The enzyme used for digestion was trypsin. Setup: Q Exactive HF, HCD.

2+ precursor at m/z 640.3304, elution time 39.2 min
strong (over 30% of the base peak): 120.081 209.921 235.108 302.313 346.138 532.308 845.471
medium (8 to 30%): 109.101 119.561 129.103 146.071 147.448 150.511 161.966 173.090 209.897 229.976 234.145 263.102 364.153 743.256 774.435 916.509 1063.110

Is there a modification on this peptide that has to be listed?
Modifications to report: none.

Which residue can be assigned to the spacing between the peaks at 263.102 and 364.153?
For a gap of 101.051, the match is threonine (T), with residue mass 101.048.

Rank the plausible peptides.
1. DFTAAELGGLASK	0.99

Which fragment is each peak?
a2 (235.108); y9 (845.471); imm. F (120.081); y6 (532.308); b3-H2O (346.138); y10 (916.509); y8 (774.435); b2 (263.102); y2 (234.145); b3 (364.153); y1-H2O (129.103); int TA (173.090)

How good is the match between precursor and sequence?
Computed m/z 640.3301, giving +0.5 ppm error.